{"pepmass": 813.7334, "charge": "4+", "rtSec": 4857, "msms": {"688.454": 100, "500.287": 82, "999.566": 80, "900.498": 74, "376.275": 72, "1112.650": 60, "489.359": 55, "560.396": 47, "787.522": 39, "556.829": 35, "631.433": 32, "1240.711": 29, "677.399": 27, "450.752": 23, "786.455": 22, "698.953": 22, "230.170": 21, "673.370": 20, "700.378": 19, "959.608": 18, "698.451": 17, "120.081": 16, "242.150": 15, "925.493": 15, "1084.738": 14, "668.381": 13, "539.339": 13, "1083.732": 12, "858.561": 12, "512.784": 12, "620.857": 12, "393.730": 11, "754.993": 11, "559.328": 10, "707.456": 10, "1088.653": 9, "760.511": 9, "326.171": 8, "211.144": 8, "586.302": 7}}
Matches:
1) (tmt)-LK(tmt)LGEIVTTIPTIGFNVETVEYK(tmt): 0.60
Neutral mass: 3250.904 Da
Interpreted peaks:
120.081 → imm(F)
230.170 → whole tag
376.275 → y1
539.339 → y2
668.381 → y3
698.451 → b9-H2O^2+
698.953 → b9-NH3^2+
707.456 → b9^2+
754.993 → b10-H2O^2+
Probably co-isolated: (tmt)-INQDPQVM(ox)LAPLISIALK(tmt), charge 3, m/z 813.49; its peaks: y2 489.359, y3 560.396, b4 700.378, y5 760.511, b6 925.493, y8 1083.732

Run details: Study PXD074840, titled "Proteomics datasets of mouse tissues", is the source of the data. The sample was obtained from Mus musculus. Sample details: strain: C57BL/6N; sex: male and female mixed in TMT set. Enzyme used for proteolysis: trypsin. Instrument: Orbitrap Exploris 240, HCD.